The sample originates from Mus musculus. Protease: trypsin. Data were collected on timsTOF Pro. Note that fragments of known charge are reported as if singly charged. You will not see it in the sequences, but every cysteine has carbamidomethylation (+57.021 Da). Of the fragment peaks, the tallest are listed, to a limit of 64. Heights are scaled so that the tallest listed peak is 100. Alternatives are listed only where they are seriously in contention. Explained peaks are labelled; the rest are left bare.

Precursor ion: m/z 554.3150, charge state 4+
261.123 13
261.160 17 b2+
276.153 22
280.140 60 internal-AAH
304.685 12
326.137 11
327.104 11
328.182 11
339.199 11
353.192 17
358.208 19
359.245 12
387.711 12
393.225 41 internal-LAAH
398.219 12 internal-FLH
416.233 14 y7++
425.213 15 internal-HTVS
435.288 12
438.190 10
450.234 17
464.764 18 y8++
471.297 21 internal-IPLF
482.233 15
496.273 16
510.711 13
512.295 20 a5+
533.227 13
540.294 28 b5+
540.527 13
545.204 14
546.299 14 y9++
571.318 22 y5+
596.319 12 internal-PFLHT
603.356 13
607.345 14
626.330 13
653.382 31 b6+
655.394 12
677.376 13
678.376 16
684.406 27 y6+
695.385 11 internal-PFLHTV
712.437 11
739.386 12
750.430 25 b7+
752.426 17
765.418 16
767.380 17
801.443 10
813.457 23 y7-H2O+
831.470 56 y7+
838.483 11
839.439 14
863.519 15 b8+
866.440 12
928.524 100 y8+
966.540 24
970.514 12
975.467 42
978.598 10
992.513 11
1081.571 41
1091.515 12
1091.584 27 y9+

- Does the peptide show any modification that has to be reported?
  No, nothing to report.

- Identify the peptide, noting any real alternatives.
    FLAAHIPLFLYPFLHTVSK: secure

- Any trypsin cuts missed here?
  There are none.